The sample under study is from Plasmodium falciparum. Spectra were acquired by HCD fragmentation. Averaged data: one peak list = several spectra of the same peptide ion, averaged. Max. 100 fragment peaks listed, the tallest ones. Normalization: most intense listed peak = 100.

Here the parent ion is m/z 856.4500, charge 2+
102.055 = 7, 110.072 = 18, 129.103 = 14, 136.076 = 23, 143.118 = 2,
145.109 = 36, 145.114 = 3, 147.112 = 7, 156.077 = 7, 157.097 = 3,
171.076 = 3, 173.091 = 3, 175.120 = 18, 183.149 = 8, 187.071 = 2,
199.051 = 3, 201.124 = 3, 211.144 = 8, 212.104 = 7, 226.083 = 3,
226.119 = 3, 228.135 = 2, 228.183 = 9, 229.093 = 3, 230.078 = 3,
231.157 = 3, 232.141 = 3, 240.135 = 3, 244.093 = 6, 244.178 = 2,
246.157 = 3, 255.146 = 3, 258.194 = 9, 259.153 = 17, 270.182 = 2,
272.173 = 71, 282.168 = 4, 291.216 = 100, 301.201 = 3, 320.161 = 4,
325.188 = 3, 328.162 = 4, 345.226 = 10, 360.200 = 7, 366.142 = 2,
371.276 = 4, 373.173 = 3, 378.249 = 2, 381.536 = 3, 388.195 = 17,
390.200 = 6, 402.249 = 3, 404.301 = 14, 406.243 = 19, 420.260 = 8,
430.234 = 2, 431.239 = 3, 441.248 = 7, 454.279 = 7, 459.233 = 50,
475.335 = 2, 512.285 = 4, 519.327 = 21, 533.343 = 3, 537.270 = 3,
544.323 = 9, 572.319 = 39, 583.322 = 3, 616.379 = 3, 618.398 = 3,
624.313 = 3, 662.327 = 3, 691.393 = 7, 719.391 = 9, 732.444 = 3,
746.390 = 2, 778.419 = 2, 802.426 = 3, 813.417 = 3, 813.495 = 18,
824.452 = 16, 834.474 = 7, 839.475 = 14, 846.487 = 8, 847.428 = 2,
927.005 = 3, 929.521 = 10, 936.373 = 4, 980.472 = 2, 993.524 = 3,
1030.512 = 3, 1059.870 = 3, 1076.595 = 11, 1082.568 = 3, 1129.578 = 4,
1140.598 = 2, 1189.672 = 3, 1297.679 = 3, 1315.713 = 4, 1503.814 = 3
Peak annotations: 291.22 -> y1 +K[+144.1021], 406.24 -> y2 +D, 519.33 -> y3 +I, 618.40 -> y4 +V, 732.44 -> y5 +N, 846.49 -> y6 +N, 993.52 -> y7 +M[+15.9949], 1140.60 -> y8 +F, 259.15 -> b1 +[+144.1021]-N, 388.20 -> b2 +E, 459.23 -> b3 +A, 572.32 -> b4 +L, 719.39 -> b5 +F, 980.47 -> b7 +M[+15.9949]N, 929.52 -> y7-CH4SO, 1076.60 -> y8-CH4SO, 1189.67 -> y9-CH4SO, 802.43 -> b6-CH4SO, 1030.51 -> b8-CH4SO, 1129.58 -> b9-CH4SO, 231.16 -> a1, 360.20 -> a2, 431.24 -> a3, 544.32 -> a4, 691.39 -> a5, 824.45 -> precursor-CH4SO²⁺, 328.16 -> int. NNV, 441.25 -> int. NNVI, 102.06 -> Imm-E, 145.11 -> tag ion
Putative peptide: [+144.1021]-NEALFM[+15.9949]NNVIDK[+144.1021]
ID confidence: 99%
PTMs: an iTRAQ 4-plex tag on the N-terminus, oxidation on M6 and an iTRAQ 4-plex tag on K12
Chemical formula: C69[13C]6H122N18[15N]2O23S
Bonds covered: 11 of 11
Residues the ladder does not order: none